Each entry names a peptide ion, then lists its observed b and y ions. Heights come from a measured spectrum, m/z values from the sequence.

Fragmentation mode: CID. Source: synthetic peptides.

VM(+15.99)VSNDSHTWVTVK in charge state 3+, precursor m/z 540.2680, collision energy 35
686.846;1000 y12++
637.312;280 y11++
760.364;190 y13++
247.111;90 b2
479.261;80 y8++
733.424;50 y6
593.796;40 y10++
662.281;40 b6
346.180;30 b3
347.229;20 y3
435.745;20 y7++
443.690;20 b8++
494.214;20 b9++
632.377;20 y5

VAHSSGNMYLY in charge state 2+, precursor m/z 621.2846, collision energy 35
530.748;1000 b10++
947.404;450 b9
1060.488;280 b10
474.206;210 b9++
295.165;170 y2
784.341;140 b8
458.229;60 y3
182.081;50 y1
589.269;30 y4
653.300;20 b7
482.236;10 b5

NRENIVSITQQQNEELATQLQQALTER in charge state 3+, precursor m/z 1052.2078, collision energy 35
1375.707;1000 b24++
1187.638;900 y10
958.532;840 y8
845.448;810 y7
926.505;810 b8
1155.612;800 b10
1283.670;730 b11
726.389;590 b6
1258.675;570 y11
984.493;550 b17++
717.389;500 y6
1319.165;500 b23++
1086.590;470 y9
405.209;440 y3
589.330;440 y5
1115.059;420 y19++
1219.617;420 b21++
1215.117;410 y21++
1099.046;340 b19++
518.293;320 y4
948.974;300 b16++
1490.752;260 b26++
1426.231;250 b25++
1000.506;220 y17++
1027.553;220 b9
1035.016;210 b18++
1371.759;180 y12
892.432;170 b15++
827.911;160 b14++
627.321;150 b5
813.421;140 b7
1264.651;140 y22++
1171.601;130 y20++
1411.729;110 b12
936.477;90 y16++
1500.802;90 y13
1743.887;60 y15
1967.978;60 b17
763.390;50 b13++
1321.193;50 y23++
1378.215;50 y24++
1629.844;50 y14
1654.814;50 b14
872.447;40 y15++
1525.772;40 b13
514.237;30 b4
594.323;30 y10++
686.383;30 y12++
1442.736;30 y25++
1783.857;30 b15
1896.941;30 b16
304.162;20 y2
629.841;20 y11++
706.368;20 b12++
815.426;20 y14++
1064.535;20 y18++
1871.946;20 y16
400.194;10 b3
543.799;10 y9++

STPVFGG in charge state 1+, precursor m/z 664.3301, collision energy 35
476.250;1000 y5
532.277;370 b5
385.208;140 b4
589.298;130 b6
280.129;40 y3
577.298;10 y6

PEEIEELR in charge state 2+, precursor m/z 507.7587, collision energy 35
788.415;1000 y6
288.203;410 y2
546.288;400 y4
659.372;380 y5
227.103;340 b2
356.145;280 b3
917.457;260 y7
727.314;190 b6
469.229;140 b4
417.246;120 y3
175.119;50 y1
598.272;50 b5
840.399;30 b7
459.232;10 y7++

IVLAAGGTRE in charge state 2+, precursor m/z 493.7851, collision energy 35
519.252;1000 y5
774.410;942 y8
590.289;681 y6
420.259;522 b9++
468.318;522 b5
661.326;478 y7
462.231;449 y4
397.281;377 b4
213.160;348 b2
387.709;348 y8++
295.648;290 y6++
326.244;261 b3
839.510;261 b9
525.340;188 b6
405.209;116 y3
304.162;72 y2
437.243;58 y9++
148.060;43 y1
582.361;43 b7
683.409;43 b8
873.479;29 y9

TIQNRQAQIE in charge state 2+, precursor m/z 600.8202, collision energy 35
527.294;1000 b9++
940.496;510 b8
470.752;360 b8++
493.754;330 y8++
261.145;210 y2
812.437;210 b7
986.501;100 y8
741.400;80 b6
858.443;70 y7
389.203;60 y3
613.342;60 b5
371.204;50 b6++
460.240;40 y4
588.299;40 y5
343.198;30 b3
744.400;30 y6
1053.580;30 b9
215.139;20 b2
457.241;20 b4
550.296;20 y9++
406.722;10 b7++

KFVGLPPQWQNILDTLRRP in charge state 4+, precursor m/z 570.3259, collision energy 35
706.394;1000 y11++
545.345;926 b5
546.302;611 y13+++
818.950;444 y13++
613.354;278 y10++
434.258;259 b8++
527.298;259 b9++
549.325;241 y9++
471.265;222 y11+++
770.423;222 y12++
435.761;167 y7++
867.509;130 b8
321.702;111 b6++
642.397;93 b6
492.303;74 y8++
541.357;74 y4
591.327;74 b10++
379.219;56 y6++
513.951;56 y12+++
717.401;56 y18+++
370.229;37 b7++
409.239;37 y10+++
635.355;37 y16+++
668.378;37 y17+++
375.239;19 b3
432.261;19 b4
578.653;19 y14+++
669.711;19 b17+++
704.890;19 b12++
869.470;19 b15++
952.529;19 y16++

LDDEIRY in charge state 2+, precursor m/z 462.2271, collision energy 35
695.336;1000 y5
229.118;390 b2
451.266;310 y3
338.182;280 y2
742.373;250 b6
810.363;240 y6
182.081;170 y1
580.309;160 y4
344.145;130 b3
371.690;130 b6++
473.188;80 b4
586.272;60 b5
348.172;20 y5++